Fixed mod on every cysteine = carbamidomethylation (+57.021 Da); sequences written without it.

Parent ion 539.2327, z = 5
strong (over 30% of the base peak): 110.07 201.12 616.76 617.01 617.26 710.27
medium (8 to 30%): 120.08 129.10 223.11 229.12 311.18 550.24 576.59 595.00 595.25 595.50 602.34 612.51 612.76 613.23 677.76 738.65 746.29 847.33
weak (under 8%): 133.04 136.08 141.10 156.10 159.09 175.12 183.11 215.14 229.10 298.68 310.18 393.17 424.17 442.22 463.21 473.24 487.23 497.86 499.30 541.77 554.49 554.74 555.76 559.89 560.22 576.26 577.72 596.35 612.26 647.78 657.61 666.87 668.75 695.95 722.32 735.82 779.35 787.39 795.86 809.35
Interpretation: DLSYKDRHWHEACFHCSQCR, 0.99
Modified residues: only the fixed ones; Formula: C113H162N38O34S3; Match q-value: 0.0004; Protein: Four and a half LIM domains protein 2 (FHL2, Q14192); Protein positions: 53-72; Species: Homo sapiens
Fragment assignments: a2 (201.12), y5 (710.27), immonium H (110.07), y4 (550.24), y16^3+ (738.65), y11^2+ (746.29), y10^2+ (677.76), y9^2+ (613.23), b2 (229.12), y6 (847.33), immonium F (120.08), y6^2+ (424.17), y11^3+ (497.86), y15^3+ (695.95), immonium C(cam) (133.04), immonium Y (136.08), y14^3+ (657.61), y3 (463.21), y10-H2O^2+ (668.75), y1 (175.12), immonium W (159.09), y12^3+ M+1 (560.22), y8^2+ (577.72), y12^3+ (559.89)

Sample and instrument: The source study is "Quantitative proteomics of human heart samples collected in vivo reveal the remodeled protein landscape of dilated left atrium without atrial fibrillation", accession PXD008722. In terms of species, the sample is from Homo sapiens. Cleavage enzyme: trypsin. The mass spectrometer used was Q Exactive, with HCD as the fragmentation method.